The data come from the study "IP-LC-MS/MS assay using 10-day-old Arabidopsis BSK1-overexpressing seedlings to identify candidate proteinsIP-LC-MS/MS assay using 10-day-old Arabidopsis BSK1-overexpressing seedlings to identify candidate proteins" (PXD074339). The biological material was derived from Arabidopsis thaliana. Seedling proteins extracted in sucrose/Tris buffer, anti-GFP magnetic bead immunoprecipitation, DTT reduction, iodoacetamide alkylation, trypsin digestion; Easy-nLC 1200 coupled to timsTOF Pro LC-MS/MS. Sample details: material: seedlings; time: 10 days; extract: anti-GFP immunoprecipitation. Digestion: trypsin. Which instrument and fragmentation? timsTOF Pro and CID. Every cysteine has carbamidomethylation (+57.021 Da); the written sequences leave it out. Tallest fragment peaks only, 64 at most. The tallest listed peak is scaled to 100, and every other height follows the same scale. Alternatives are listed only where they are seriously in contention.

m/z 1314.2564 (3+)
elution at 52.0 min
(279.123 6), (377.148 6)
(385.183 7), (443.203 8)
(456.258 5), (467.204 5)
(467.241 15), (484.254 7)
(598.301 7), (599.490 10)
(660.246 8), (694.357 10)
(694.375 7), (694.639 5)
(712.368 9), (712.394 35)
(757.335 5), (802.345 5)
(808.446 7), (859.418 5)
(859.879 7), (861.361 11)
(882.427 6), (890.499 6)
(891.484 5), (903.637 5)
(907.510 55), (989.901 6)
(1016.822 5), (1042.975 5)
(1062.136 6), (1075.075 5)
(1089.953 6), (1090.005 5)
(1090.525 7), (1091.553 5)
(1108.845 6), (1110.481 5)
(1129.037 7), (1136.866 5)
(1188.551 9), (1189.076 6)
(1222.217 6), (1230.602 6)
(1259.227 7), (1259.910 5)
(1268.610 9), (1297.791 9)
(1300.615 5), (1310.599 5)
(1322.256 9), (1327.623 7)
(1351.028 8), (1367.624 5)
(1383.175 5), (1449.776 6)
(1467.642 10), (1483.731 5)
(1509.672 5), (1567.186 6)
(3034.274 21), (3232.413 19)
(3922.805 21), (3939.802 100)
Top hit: GAQQVNLPVPEGCTDPVAENFDPTARSDDGTCVYNF [60%]
Fragment matches: NFD internal at 377.148; b4 at 385.183; y3 at 443.203; a5 at 456.258; b5 at 484.254; b6 at 598.301; b7-17 at 694.357; b8 at 808.446; b9-17 at 890.499; b9 at 907.510; y17(2+) at 989.901; y19(2+) at 1089.953; y28(2+) at 1567.186; y27 at 3034.274